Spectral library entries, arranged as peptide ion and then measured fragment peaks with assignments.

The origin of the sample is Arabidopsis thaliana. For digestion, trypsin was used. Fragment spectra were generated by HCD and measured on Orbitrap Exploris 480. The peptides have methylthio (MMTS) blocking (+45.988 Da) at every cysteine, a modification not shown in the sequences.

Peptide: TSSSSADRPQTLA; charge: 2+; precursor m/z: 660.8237
(129.066,6%);
(129.103,7%);
(143.082,20%);
(145.061,6%);
(147.077,12%) (internal SS-28);
(157.061,9%) (internal SS-18);
(161.093,83%) (a2);
(171.077,31%) (b2-18);
(175.072,15%) (internal SS);
(187.145,18%) (internal TL-28);
(189.088,71%) (b2);
(203.140,22%) (y2);
(215.140,15%) (internal TL);
(226.083,6%);
(226.120,8%) (internal PQ);
(227.299,10%);
(240.099,11%);
(244.094,12%);
(258.109,35%) (b3-18);
(304.188,5%) (y3);
(327.131,8%);
(327.167,7%) (internal PQT);
(345.142,13%) (b4-18);
(414.163,6%);
(447.708,10%);
(456.712,7%);
(465.720,6%);
(491.223,5%);
(509.234,6%) (b10^2);
(529.299,11%) (y5);
(532.744,7%);
(541.749,9%);
(550.755,11%) (b11-18^2);
(559.759,8%) (b11^2);
(598.294,7%);
(604.270,5%);
(685.401,24%) (y6);
(738.353,6%);
(756.365,7%);
(782.417,6%) (y7-18);
(792.351,27%) (b8);
(800.429,46%) (y7);
(825.387,8%);
(829.382,7%);
(843.399,6%);
(869.453,5%);
(871.466,54%) (y8);
(912.420,14%);
(930.431,19%);
(940.485,5%) (y9-18);
(958.499,75%) (y9);
(989.467,9%) (a10);
(1017.463,24%) (b10);
(1027.526,6%) (y10-18);
(1043.519,6%);
(1045.531,68%) (y10);
(1074.490,5%);
(1090.518,12%) (a11);
(1096.541,5%);
(1100.502,12%) (b11-18);
(1114.551,8%) (y11-18);
(1118.511,25%) (b11);
(1132.563,100%) (y11);
(1219.600,11%) (y12)
How sure: very high